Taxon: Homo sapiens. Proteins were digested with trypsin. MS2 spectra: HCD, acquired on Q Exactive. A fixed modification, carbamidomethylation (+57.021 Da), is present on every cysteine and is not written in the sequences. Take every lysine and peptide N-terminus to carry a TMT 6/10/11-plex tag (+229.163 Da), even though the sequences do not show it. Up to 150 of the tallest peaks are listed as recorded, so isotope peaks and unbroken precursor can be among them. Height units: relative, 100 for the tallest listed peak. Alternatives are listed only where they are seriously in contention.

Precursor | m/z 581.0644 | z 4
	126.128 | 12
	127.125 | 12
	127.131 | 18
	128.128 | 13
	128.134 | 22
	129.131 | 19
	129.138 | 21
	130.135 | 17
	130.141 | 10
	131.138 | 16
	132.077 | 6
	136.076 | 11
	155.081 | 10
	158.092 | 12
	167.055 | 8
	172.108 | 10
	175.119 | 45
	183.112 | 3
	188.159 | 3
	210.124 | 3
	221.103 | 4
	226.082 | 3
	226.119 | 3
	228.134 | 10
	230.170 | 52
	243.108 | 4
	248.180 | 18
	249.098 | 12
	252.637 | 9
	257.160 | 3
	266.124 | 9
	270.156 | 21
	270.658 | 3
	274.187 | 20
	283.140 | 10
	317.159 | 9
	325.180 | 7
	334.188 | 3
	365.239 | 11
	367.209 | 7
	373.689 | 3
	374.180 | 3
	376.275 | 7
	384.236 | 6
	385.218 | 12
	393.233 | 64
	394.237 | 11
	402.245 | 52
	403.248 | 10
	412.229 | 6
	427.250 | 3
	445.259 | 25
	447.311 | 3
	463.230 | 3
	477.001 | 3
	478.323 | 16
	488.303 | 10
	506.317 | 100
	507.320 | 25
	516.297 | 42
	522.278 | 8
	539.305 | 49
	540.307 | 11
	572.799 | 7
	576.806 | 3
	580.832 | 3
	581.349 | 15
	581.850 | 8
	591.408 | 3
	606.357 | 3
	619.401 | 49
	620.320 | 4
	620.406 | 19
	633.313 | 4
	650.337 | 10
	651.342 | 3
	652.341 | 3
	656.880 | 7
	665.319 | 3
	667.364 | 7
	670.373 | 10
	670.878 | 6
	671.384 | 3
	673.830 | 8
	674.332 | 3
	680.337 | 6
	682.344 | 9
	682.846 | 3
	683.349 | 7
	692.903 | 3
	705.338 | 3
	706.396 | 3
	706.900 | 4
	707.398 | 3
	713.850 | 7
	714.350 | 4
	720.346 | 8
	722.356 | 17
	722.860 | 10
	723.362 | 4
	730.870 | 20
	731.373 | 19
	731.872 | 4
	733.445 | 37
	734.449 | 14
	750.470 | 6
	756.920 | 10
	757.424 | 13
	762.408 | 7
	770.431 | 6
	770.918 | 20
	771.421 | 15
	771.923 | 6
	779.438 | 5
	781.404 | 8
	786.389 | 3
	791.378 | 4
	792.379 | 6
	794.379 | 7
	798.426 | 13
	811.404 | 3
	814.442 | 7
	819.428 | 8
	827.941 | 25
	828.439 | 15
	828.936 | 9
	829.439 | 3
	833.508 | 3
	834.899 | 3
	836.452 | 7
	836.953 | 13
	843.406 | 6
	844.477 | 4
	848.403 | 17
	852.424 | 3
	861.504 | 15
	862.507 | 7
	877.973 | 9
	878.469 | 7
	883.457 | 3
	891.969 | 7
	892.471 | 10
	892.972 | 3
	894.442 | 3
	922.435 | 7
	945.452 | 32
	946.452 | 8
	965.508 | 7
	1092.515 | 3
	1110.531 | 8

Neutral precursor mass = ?
Multiplying (m/z − 1.00728) by 4 gives a neutral mass of 2320.228 Da.

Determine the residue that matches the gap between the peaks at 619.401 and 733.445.
The spacing of 114.044 matches asparagine (N), whose residue mass is 114.043.

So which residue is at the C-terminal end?
Arginine [R].

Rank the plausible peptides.
YLLNQPPREAENQHQVR (0.99)

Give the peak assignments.
126.128 -> reporter ion; 127.125 -> reporter ion; 127.131 -> reporter ion; 128.128 -> reporter ion; 128.134 -> reporter ion; 129.131 -> reporter ion; 129.138 -> reporter ion; 130.135 -> reporter ion; 130.141 -> reporter ion; 131.138 -> reporter ion; 136.076 -> Imm-Y; 158.092 -> y(1)-NH3; 175.119 -> y(1); 226.119 -> internal-QP; 228.134 -> internal-LN; 230.170 -> intact tag; 243.108 -> internal-NQ; 257.160 -> y(2)-NH3; 266.124 -> internal-QH; 270.156 -> y(4)(2+); 270.658 -> y(4)(2+)+i; 274.187 -> y(2); 334.188 -> y(5)(2+); 365.239 -> a(1); 384.236 -> y(3)-H2O; 385.218 -> y(3)-NH3; 393.233 -> b(1); 394.237 -> b(1)+i; 402.245 -> y(3); 403.248 -> y(3)+i; 478.323 -> a(2); 488.303 -> b(2)-H2O; 506.317 -> b(2); 507.320 -> b(2)+i; 522.278 -> y(4)-NH3; 539.305 -> y(4); 540.307 -> y(4)+i; 576.806 -> prec-NH3(4+); 591.408 -> a(3); 606.357 -> b(8)(2+); 619.401 -> b(3); 620.406 -> b(3)+i; 650.337 -> y(5)-NH3; 651.342 -> y(5)-NH3+i; 667.364 -> y(5); 673.830 -> y(11)-NH3(2+); 674.332 -> y(11)-NH3(2+)+i; 680.337 -> internal-PPREAE; 682.344 -> y(11)(2+); 682.846 -> y(11)(2+)+i; 706.396 -> b(10)(2+); 706.900 -> b(10)(2+)+i; 707.398 -> b(10)(2+)+2i; 722.356 -> y(12)-NH3(2+); 722.860 -> y(12)-NH3(2+)+i; 723.362 -> y(12)-NH3(2+)+2i; 730.870 -> y(12)(2+); 731.373 -> y(12)(2+)+i; 731.872 -> y(12)(2+)+2i; 733.445 -> b(4); 734.449 -> b(4)+i; 762.408 -> b(11)-NH3(2+); 770.918 -> b(11)(2+); 771.421 -> b(11)(2+)+i; 771.923 -> b(11)(2+)+2i; 781.404 -> y(6); 786.389 -> y(13)-NH3(2+); 819.428 -> b(12)-NH3(2+); 827.941 -> b(12)(2+); 828.439 -> b(12)(2+)+i; 828.936 -> b(12)(2+)+2i; 829.439 -> b(12)(2+)+3i; 833.508 -> a(5); 843.406 -> y(14)-NH3(2+); 844.477 -> b(5)-NH3; 861.504 -> b(5); 862.507 -> b(5)+i; 883.457 -> b(13)-NH3(2+); 891.969 -> b(13)(2+); 892.471 -> b(13)(2+)+i; 892.972 -> b(13)(2+)+2i; 1092.515 -> y(9)-H2O; 1110.531 -> y(9)
Probable co-eluting peptide: SQAPGQPGASQWGSR [z=3] - 445.259 -> b(2); 516.297 -> b(3); 633.313 -> y(5); 670.373 -> b(5); 720.346 -> y(6); 791.378 -> y(7); 798.426 -> b(6); 848.403 -> y(8); 945.452 -> y(9)